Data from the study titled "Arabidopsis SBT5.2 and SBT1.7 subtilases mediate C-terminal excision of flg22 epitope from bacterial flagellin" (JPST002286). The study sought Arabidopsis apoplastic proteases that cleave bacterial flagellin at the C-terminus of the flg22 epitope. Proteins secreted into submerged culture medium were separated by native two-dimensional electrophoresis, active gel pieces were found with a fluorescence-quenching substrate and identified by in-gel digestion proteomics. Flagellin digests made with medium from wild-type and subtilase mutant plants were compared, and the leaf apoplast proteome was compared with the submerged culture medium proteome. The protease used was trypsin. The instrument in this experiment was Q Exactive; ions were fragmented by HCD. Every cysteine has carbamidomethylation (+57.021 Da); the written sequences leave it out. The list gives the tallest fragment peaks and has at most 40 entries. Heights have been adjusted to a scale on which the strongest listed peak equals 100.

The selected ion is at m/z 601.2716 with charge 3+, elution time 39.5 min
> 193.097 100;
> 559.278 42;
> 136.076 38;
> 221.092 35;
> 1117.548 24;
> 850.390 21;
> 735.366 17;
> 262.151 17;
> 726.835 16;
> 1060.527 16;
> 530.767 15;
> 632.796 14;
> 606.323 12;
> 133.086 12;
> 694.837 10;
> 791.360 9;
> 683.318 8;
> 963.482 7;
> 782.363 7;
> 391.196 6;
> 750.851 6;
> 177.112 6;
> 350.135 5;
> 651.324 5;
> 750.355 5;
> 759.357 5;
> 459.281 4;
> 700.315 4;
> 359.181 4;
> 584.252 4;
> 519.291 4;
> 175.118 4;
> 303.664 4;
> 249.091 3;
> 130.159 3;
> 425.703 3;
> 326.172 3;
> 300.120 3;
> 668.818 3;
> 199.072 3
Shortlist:
1. GYESTM(ox)GPIDESKESR - near certain
Formula: C73H116N20O31S
Explained intensity: 88%
Residues the ladder does not order: G1-Y2
Ion assignments:
m/z 175.118: y1
m/z 262.151: y2
m/z 391.196: y3
m/z 519.291: y4
m/z 606.323: y5
m/z 303.664: y5^2
m/z 735.366: y6
m/z 850.390: y7
m/z 425.703: y7^2
m/z 963.482: y8
m/z 1060.527: y9
m/z 530.767: y9^2
m/z 1117.548: y10
m/z 559.278: y10^2
m/z 632.796: y11^2
m/z 683.318: y12^2
m/z 726.835: y13^2
m/z 791.360: y14^2
m/z 221.092: b2
m/z 350.135: b3
m/z 359.181: y6-18^2
m/z 651.324: y12-64^2
m/z 694.837: y13-64^2
m/z 759.357: y14-64^2
m/z 193.097: a2
m/z 249.091: TM(ox) internal
m/z 326.172: PID internal
m/z 136.076: immonium Y